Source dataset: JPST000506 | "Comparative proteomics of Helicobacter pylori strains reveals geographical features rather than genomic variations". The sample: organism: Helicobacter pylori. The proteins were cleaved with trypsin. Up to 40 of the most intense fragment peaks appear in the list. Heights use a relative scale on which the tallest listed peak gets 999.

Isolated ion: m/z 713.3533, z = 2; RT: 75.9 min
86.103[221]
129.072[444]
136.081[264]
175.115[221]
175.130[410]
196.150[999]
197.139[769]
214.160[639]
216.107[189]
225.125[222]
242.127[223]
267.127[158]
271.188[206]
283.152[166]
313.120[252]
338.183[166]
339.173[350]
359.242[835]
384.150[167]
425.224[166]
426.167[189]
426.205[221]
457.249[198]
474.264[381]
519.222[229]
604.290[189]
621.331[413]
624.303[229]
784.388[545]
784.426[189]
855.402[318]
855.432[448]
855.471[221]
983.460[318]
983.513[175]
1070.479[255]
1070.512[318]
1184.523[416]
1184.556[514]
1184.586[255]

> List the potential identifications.
QINSQAYFDALR
Probability correct: 99%

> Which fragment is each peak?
[(175.115, "y1"), (359.242, "y3"), (474.264, "y4"), (621.331, "y5"), (784.388, "y6"), (855.432, "y7"), (983.513, "y8"), (1070.512, "y9"), (1184.556, "y10"), (457.249, "y4-17"), (604.290, "y5-17"), (225.125, "b2-17"), (338.183, "b3-18"), (339.173, "b3-17"), (425.224, "b4-18"), (426.205, "b4-17"), (624.303, "b6-18"), (214.160, "a2"), (426.167, "internal YFD")]

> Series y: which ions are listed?
y1, y3, y4, y5, y6, y7, y8, y9 and y10.

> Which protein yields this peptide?
Tetratricopeptide repeat protein (F7218_03780, A0A7K1NZZ4, Helicobacter pylori), residues 206 to 217; the same sequence is also encoded elsewhere (other genes: 3).

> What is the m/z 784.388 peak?
m/z 784.388 corresponds to y6, i.e. the last 6 residues (YFDALR), charge 1+.